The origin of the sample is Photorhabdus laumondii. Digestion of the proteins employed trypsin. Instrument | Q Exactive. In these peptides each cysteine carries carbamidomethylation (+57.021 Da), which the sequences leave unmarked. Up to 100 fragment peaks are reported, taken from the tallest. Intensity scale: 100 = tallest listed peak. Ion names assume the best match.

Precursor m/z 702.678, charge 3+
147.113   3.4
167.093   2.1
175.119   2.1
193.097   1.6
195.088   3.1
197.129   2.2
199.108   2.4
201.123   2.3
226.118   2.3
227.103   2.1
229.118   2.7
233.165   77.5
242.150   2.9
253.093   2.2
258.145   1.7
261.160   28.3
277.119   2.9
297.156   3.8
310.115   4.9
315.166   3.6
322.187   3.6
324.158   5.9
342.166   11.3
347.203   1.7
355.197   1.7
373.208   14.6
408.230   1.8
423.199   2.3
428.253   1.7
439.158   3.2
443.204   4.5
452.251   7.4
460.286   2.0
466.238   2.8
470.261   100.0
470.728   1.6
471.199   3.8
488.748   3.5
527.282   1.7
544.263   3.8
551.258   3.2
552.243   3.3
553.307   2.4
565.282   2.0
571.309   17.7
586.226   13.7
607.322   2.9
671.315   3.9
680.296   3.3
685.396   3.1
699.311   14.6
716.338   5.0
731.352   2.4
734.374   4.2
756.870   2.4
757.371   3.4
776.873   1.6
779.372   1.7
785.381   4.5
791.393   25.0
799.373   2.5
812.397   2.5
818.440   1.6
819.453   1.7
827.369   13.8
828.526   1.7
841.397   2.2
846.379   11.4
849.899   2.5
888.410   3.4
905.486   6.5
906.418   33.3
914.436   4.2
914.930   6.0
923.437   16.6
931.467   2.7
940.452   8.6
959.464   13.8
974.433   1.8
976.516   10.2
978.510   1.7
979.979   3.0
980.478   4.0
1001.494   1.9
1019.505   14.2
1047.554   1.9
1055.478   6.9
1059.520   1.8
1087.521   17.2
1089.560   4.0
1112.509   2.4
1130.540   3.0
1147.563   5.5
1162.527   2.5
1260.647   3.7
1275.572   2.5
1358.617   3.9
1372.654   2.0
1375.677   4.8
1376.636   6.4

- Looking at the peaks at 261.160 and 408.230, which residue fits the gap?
  Delta = 147.070; match: phenylalanine (F) (residue mass 147.068).

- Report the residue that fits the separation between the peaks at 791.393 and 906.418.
  They sit 115.025 apart, and that matches aspartate (D) (residue mass 115.027).

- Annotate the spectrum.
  [(147.113, "y_1"), (373.208, "y_3"), (470.261, "y_4"), (571.309, "y_5"), (734.374, "y_6"), (791.393, "y_7"), (906.418, "y_8"), (1019.505, "y_9"), (1147.563, "y_10"), (1260.647, "y_11"), (1375.677, "y_12"), (756.870, "y_13²⁺"), (785.381, "y_14²⁺"), (849.899, "y_15²⁺"), (923.437, "y_16²⁺"), (979.979, "y_17²⁺"), (261.160, "b_2"), (408.230, "b_3"), (731.352, "b_6"), (846.379, "b_7"), (959.464, "b_8"), (1087.521, "b_9"), (544.263, "b_9²⁺"), (1372.654, "b_12"), (258.145, "y_2-H2O"), (355.197, "y_3-H2O"), (452.251, "y_4-H2O"), (888.410, "y_8-H2O"), (1001.494, "y_9-H2O"), (1130.540, "y_10-NH3"), (565.282, "y_10-H2O²⁺"), (776.873, "y_14-NH3²⁺"), (841.397, "y_15-NH3²⁺"), (914.436, "y_16-H2O²⁺"), (914.930, "y_16-NH3²⁺"), (233.165, "a_2"), (931.467, "a_8"), (1059.520, "a_9"), (167.093, "int(GH-CO)"), (195.088, "int(GH)"), (199.108, "int(TP)"), (201.123, "int(DI-CO)"), (227.103, "int(PE)"), (229.118, "int(DI)"), (242.150, "int(IQ)"), (253.093, "int(HD)"), (277.119, "int(FE)"), (310.115, "int(GHD)"), (324.158, "int(PPE)"), (423.199, "int(GHDI)"), (439.158, "int(EGHD)"), (471.199, "int(FEGH)"), (757.371, "y_13²⁺+i"), (980.478, "y_17²⁺+i")]

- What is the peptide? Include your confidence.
  FLFEGHDIQIDGYTPPEK (high)

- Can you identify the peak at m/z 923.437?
  m/z 923.437 is identified as y_16²⁺, representing the last 16 residues (FEGHDIQIDGYTPPEK), charge 2+.

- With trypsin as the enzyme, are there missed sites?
  No site was missed.

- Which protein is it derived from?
  Probable Fe(2+)-trafficking protein (plu1168, Q7N7I1), residues 73 to 90.